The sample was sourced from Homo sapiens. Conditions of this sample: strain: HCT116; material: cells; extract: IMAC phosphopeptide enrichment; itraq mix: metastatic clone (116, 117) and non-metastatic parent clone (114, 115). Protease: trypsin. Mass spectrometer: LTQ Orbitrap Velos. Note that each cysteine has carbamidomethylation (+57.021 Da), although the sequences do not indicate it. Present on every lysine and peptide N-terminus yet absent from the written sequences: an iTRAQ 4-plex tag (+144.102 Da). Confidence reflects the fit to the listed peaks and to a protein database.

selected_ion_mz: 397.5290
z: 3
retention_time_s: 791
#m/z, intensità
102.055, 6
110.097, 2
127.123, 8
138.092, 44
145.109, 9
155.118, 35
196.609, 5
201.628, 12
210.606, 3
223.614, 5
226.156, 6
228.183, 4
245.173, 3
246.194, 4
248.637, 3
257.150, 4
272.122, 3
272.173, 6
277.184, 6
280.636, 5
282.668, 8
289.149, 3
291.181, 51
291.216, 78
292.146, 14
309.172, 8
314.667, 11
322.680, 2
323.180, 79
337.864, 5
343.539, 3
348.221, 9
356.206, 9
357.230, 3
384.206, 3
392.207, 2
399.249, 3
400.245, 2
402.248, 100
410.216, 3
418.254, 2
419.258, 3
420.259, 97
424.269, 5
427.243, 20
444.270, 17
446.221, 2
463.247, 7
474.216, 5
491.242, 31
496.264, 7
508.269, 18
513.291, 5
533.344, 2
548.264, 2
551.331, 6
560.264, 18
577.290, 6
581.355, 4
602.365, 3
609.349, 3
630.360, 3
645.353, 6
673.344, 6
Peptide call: M(+15.99)QAS(+79.97)IEK
Match confidence: 99%
Mods: oxidation on M1 and phosphorylation on S4 | Theoretical neutral mass: 1189.5658 Da | Bond coverage: 5 of 6
Marked peaks:
mz,ion
102.055,immonium E
145.109,tag ion
201.628,y2-H2O++
291.216,y1+
292.146,b1+
356.206,b2-CH4SO+
392.207,a2+
402.248,y2-H2O+
420.259,y2+
427.243,b3-CH4SO+
463.247,a3+
474.216,b3-NH3+
491.242,b3+
533.344,y3+
560.264,b4-H3PO4+
602.365,y4-H3PO4+
673.344,b5-H3PO4+